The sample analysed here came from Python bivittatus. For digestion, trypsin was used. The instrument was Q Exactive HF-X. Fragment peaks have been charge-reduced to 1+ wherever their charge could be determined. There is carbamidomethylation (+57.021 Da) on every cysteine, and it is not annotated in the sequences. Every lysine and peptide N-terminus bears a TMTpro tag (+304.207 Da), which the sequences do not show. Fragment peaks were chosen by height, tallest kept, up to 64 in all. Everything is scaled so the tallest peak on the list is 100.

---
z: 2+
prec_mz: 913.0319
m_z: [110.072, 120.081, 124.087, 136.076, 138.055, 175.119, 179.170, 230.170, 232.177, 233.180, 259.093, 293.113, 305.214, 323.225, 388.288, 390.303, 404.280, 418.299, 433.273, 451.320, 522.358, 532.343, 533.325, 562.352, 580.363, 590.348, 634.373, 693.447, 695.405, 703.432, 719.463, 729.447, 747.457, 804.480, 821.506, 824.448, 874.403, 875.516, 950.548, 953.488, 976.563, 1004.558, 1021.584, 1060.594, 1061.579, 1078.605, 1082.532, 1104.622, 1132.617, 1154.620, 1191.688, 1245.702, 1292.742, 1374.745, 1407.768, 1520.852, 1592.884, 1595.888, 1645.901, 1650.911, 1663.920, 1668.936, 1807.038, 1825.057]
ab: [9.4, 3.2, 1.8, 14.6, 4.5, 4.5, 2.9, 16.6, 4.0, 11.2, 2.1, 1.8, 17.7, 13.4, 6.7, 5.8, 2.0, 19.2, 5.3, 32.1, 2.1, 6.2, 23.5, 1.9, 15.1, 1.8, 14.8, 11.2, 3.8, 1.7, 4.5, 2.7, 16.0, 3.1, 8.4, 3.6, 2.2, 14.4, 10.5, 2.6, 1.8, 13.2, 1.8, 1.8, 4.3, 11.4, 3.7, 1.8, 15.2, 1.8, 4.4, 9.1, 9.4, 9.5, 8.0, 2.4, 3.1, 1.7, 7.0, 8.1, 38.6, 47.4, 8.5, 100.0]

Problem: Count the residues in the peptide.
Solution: The peptide has 10 residues.

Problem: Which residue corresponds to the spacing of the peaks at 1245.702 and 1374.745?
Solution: Subtraction gives 129.043, which matches the residue mass of glutamate (E) (129.043).

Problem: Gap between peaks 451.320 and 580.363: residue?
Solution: Difference 129.043, in line with glutamate (E) (residue mass 129.043).

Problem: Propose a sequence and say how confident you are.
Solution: LDTIQEQLEK
How sure: 99%

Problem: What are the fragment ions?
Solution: whole tag at 305.214; a(1) at 390.303; b(1) at 418.299; y(1) at 451.320; b(2) at 533.325; y(2)-H2O at 562.352; y(2) at 580.363; b(3) at 634.373; y(3) at 693.447; a(4) at 719.463; b(4)-H2O at 729.447; b(4) at 747.457; y(4)-NH3 at 804.480; y(4) at 821.506; b(5) at 875.516; y(5) at 950.548; a(6) at 976.563; b(6) at 1004.558; y(6)-H2O at 1060.594; y(6)-NH3 at 1061.579; y(6) at 1078.605; a(7) at 1104.622; b(7) at 1132.617; y(7) at 1191.688; b(8) at 1245.702; y(8) at 1292.742; b(9) at 1374.745; y(9) at 1407.768; parent at 1825.057

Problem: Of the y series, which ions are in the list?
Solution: y1, y2, y3, y4, y5, y6, y7, y8 and y9.

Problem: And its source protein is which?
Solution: Placenta-specific protein 9 isoform X1 (PLAC9, A0A9F2QY43), residues 47 to 56.